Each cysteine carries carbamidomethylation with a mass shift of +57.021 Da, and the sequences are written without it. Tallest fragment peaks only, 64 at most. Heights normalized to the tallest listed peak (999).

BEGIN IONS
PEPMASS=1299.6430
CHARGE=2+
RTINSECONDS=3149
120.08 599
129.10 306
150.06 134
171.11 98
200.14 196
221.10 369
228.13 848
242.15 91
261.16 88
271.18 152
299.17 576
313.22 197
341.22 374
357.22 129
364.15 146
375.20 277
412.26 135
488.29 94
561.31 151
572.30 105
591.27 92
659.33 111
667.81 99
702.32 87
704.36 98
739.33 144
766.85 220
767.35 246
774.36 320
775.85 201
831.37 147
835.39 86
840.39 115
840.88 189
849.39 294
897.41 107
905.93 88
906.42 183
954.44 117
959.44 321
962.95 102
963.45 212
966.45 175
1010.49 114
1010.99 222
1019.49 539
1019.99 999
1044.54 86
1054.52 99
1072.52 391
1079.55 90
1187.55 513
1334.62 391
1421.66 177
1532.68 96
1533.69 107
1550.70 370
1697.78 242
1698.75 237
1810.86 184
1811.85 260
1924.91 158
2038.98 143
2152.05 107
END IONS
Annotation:
mz,ion
150.06,y1 +M
221.10,y2 +A
561.31,y6
357.22,b3 +KLD
572.30,b5 +TN
659.33,b6 +S
774.36,b7 +D
831.37,b8 +G
959.44,b9 +Q
1072.52,b10 +L
1187.55,b11 +D
1334.62,b12 +F
667.81,b12^2
1421.66,b13 +S
1550.70,b14 +E
775.85,b14^2
1697.78,b15 +F
849.39,b15^2
1810.86,b16 +L
905.93,b16^2
1924.91,b17 +N
962.95,b17^2
1019.49,b18^2 +L
1054.52,b10-H2O
702.32,b13-H2O^2
1532.68,b14-H2O
1533.69,b14-NH3
766.85,b14-H2O^2
767.35,b14-NH3^2
840.39,b15-H2O^2
840.88,b15-NH3^2
897.41,b16-NH3^2
954.44,b17-NH3^2
1010.49,b18-H2O^2
1010.99,b18-NH3^2
1044.54,a10
171.11,IG internal
200.14,LN-CO internal
228.13,LN internal
242.15,QL internal
261.16,FL internal
299.17,GQL internal
341.22,LNL internal
364.15,FSE internal
375.20,FLN internal
488.29,FLNL internal
120.08,imm. F
963.45,b17^2 13C
1019.99,b18^2 13C
1811.85,b16 13C
Proposed sequence: KLDTNSDGQLDFSEFLNLIGGLAM (99%)
Modified residues: none; Precursor error: +1.2 ppm; Explained intensity: 85%; Backbone bonds with an ion: 17 of 23; Protein match: Protein S100-A11 (S100A11, P31949); Species: Homo sapiens; Neutral mass: 2597.271 Da; Order not shown by the fragments: K1-D3, T4-N5, I19-L22

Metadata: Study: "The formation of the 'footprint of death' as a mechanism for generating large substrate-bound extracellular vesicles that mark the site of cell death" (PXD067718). The biological source of the sample is Homo sapiens. Recorded for this sample: strain: A431; treatment: BH3-mimetic cocktail (ABT-737 plus S63845); dose: 2.5 µM ABT-737, 0.5 µM S63845. Enzymatic digestion was performed using trypsin. Tandem mass spectra were obtained on Orbitrap Eclipse by means of HCD fragmentation.